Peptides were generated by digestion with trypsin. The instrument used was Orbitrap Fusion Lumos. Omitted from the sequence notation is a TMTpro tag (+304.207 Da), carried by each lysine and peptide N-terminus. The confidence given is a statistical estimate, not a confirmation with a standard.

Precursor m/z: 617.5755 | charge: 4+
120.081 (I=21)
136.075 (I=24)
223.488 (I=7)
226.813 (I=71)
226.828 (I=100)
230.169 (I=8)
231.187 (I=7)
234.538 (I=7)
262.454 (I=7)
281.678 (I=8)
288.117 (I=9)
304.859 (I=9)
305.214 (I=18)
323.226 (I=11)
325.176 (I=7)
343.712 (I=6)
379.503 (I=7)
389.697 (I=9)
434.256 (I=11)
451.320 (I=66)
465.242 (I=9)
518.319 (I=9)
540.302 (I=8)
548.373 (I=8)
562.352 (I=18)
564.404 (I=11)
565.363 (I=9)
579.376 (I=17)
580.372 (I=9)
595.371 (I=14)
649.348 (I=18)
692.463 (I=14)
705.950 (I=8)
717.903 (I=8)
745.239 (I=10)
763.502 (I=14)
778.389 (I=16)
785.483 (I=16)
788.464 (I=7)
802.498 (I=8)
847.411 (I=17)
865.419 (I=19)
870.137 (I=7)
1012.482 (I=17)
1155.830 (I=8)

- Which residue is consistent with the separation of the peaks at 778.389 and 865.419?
  They sit 87.030 apart, and that matches serine (S) (residue mass 87.032).

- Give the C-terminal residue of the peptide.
  Lysine (K)

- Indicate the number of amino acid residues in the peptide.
  Peptide length = 16 residues.

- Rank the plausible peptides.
  #1 ESQESFYTDAELALQK (confident, 99%)

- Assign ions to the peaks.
  Imm-F = 120.081, Imm-Y = 136.075, y2-NH3^2+ = 281.678, internal TDA = 288.117, tag ion = 305.214, b1 = 434.256, y1 = 451.320, y2-NH3 = 562.352, y2 = 579.376, b3 = 649.348, y3 = 692.463, y4 = 763.502, b4 = 778.389, b5-H2O = 847.411, b5 = 865.419, b6 = 1012.482

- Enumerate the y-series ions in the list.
  y1, y2, y3 and y4.

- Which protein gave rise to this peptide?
  Uncharacterized protein (Bd0150, Q6MRD7), residues 321 to 336.

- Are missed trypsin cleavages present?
  No.